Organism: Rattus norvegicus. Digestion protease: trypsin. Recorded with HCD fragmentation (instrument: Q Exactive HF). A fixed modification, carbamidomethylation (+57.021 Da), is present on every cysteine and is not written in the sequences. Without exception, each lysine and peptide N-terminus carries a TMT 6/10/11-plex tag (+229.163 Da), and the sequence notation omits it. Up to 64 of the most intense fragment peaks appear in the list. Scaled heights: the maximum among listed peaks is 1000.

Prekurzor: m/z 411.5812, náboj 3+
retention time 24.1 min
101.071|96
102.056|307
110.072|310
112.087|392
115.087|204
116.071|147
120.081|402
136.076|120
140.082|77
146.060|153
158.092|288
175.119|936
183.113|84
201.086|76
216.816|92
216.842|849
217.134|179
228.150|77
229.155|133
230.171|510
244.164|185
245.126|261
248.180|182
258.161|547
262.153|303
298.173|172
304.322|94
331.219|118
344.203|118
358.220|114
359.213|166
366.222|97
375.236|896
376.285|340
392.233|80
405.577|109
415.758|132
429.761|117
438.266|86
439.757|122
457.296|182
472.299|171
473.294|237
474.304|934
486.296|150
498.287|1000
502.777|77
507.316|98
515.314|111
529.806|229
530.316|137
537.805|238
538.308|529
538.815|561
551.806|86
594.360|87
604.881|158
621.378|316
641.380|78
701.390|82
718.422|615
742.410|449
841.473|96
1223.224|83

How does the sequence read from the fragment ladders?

Precursor (3+) at m/z 411.5812: neutral mass 1231.722 Da.

Starting from water plus a proton (19.018), the y series reads from the C-terminus:
y1 175.119: +156.101 = R
y2 262.153: +87.034 = S
y3 375.236: +113.083 = L/I
y4 474.304: +99.068 = V
y5 621.378: +147.074 = F
y6 718.422: +97.044 = P
Difference between MH+ and the last y ion: 514.31 = tentatively E + R, or V + W, after taking off the terminal +229.16, order unknown

b ladder (N-terminus first), start = proton (1.007):
b1 359.213: +358.206 = E with the terminal +229.16
b2 515.314: +156.101 = R

Calculated mass 1231.724 Da; matched peptide ERPFVLSR. Caveat: nothing in these steps tells L from I.

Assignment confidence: 0.99
Peak labels:
- immonium E, 102.056
- immonium R-NH3, 112.087
- immonium F, 120.081
- y_1-NH3, 158.092
- y_1, 175.119
- whole tag, 230.171
- y_2-NH3, 245.126
- b_2++, 258.161
- y_2, 262.153
- b_3-NH3++, 298.173
- a_1, 331.219
- b_1, 359.213
- y_3, 375.236
- precursor-H2O+++, 405.577
- b_5++, 429.761
- y_4, 474.304
- b_6++, 486.296
- b_2-NH3, 498.287
- b_2, 515.314
- b_7++, 529.806
- b_3-H2O, 594.360
- y_5, 621.378
- y_6-NH3, 701.390
- y_6, 718.422
- b_4-NH3, 742.410
- b_5-NH3, 841.473